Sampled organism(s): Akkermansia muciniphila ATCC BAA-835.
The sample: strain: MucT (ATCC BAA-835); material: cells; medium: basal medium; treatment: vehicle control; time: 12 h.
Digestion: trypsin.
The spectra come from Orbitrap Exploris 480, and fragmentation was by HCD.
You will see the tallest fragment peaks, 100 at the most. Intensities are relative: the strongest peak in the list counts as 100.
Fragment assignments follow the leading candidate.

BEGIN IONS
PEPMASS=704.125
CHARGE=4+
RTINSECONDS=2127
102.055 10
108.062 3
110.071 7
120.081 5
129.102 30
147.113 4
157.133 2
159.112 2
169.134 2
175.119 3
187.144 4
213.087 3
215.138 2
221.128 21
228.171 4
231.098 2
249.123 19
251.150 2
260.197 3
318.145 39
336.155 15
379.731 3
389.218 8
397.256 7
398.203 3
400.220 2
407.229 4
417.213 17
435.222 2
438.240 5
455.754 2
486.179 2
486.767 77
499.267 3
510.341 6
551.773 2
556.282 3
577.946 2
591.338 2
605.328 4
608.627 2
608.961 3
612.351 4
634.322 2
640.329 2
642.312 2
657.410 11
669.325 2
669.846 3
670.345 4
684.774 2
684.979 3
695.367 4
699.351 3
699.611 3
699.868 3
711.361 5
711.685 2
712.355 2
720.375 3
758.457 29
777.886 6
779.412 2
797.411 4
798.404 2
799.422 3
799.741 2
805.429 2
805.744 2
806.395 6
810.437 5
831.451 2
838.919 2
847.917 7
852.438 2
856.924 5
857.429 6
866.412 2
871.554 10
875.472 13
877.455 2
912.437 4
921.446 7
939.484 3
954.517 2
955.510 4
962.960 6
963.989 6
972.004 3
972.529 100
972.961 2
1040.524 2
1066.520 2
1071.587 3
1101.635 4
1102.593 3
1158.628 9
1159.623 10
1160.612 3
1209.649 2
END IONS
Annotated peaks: y1 at 147.11 | y2 at 260.20 | y3 at 397.26 | y4 at 510.34 | y5 at 657.41 | y6 at 758.46 | y6^2 at 379.73 | y9 at 1101.64 | y15^2 at 852.44 | y22^3 at 805.43 | b4 at 400.22 | b7 at 669.33 | b8 at 797.41 | b9^2 at 455.75 | b12 at 1209.65 | b12^2 at 605.33 | b13^2 at 669.85 | b14^2 at 720.38 | b15^2 at 777.89 | b16^2 at 806.40 | b17^2 at 856.92 | b18^2 at 921.45 | y1-H2O at 129.10 | b8-H2O at 779.41 | b14-H2O^2 at 711.36 | b17-H2O^2 at 847.92 | b18-H2O^2 at 912.44 | b19-H2O^2 at 962.96 | precursor-H2O^4 at 699.61 | precursor-NH3^4 at 699.87 | internal KPGD at 398.20 | internal TFLH at 499.27 | internal PGDKIE at 640.33 | Imm-E at 102.06 | Imm-H at 110.07 | Imm-F at 120.08 | b13^2 M+1 at 670.35 | b17^2 M+1 at 857.43
Candidates:
#1 GDVKPGDKIEAVETDGTETLTFLHIK (0.90)
Modified residues: none; Chemical formula: C124H201N31O43; Protein: ATPase AAA-2 domain protein (Amuc_0059, B2ULB6); Residues: 814-839; Species: Akkermansia muciniphila; Observed mass: 2812.471 Da; Order taken from the database: G1-K4, P5-D7, E10-A11, T19-L20
Likely also present: TFSVPPGFQSALR/2 at m/z 703.88, with y1 at 175.12 | b2 at 249.12 | b3 at 336.16 | b4 at 435.22 | y8 at 875.47 | y9 at 972.53 | y11 at 1158.63